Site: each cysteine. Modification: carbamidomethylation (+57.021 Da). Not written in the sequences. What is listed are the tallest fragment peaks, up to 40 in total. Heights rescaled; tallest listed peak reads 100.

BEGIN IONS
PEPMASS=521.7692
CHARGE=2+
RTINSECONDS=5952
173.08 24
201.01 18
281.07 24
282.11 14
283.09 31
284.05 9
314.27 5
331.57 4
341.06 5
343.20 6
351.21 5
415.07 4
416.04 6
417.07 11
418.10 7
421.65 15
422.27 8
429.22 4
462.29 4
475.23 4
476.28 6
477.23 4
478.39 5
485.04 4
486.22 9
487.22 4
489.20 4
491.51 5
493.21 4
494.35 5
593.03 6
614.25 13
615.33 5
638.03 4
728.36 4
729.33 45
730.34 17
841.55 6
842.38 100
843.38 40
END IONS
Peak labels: y5 = 614.25 | y6 +D = 729.33 | y7 +L = 842.38 | y7 2+ = 421.65 | y8 2+ +L = 478.39 | b2 +SL = 201.01 | b3 +L = 314.27 | b4 +D = 429.22 | b6 +DW = 730.34 | a2 = 173.08 | y5 isotope = 615.33 | y7 isotope = 843.38
Putative peptide: SLLDDWASK[Label:13C(6)15N(2)]
Assignment confidence: almost certain
Other possibilities: none
Modifications: a heavy SILAC label on K9
Calculated monoisotopic mass: 1041.5222 Da
Precursor mass error: +1.6 ppm
Source protein: Microtubule-actin cross-linking factor 1, isoforms 1/2/3/4/5 (MACF1, Q9UPN3)
Protein positions: 4371-4379
Organism: Homo sapiens
Precursor neutral mass: 1041.524 Da
Residues the ladder does not order: D5-W6, A7-K9

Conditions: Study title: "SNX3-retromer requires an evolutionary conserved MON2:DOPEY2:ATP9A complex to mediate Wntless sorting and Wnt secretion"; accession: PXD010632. The sample was obtained from Homo sapiens. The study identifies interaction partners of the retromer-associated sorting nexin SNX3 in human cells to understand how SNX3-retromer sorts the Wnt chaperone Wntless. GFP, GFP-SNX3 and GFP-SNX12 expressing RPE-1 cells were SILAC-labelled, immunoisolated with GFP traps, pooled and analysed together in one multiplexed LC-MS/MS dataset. Sample conditions: strain: RPE-1; material: cell lysate; extract: GFP nanotrap immunoprecipitation; silac channels: GFP (light), GFP-SNX3 (medium), GFP-SNX12 (heavy). The peptides result from digestion with trypsin. Setup: LTQ Orbitrap Velos, CID. Low-resolution MS/MS; allow 0.5 m/z on fragment masses.